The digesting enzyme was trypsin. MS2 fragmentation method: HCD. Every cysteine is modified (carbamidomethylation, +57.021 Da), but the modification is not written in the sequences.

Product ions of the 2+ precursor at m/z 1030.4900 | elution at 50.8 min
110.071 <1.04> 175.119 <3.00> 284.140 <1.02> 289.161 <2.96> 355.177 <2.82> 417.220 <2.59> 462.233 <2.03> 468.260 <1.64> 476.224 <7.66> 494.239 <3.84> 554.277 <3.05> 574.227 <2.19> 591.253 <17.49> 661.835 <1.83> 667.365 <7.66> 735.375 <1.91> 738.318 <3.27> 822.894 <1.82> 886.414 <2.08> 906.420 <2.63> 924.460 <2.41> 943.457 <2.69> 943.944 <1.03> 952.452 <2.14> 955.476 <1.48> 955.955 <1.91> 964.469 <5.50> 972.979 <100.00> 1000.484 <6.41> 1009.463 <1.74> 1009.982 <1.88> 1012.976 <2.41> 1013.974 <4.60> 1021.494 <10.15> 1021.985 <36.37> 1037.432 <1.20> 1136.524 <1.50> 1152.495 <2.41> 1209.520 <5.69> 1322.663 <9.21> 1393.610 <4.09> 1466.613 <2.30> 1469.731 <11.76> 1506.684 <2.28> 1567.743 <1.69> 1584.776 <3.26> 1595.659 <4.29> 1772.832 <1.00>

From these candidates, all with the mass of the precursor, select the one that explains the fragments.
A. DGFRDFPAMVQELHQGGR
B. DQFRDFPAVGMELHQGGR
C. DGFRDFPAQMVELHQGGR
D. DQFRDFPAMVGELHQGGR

A, i.e. DGFRDFPAMVQELHQGGR.

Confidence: high
Identified fragments: 110.07 imm(H), 175.12 y1, 289.16 y3, 417.22 y4, 476.22 b4, 554.28 y5, 574.23 b5-NH3, 591.25 b5, 661.84 y12^2, 667.37 y6, 735.38 y13^2, 738.32 b6, 886.41 b15^2, 906.42 b8, 924.46 y8, 964.47 y17-NH3^2, 972.98 y17^2, 1021.49 precursor-H2O^2, 1021.99 precursor-NH3^2, 1136.52 b10, 1322.66 y12, 1393.61 b12, 1469.73 y13, 1506.68 b13, 1567.74 y14-NH3, 1584.78 y14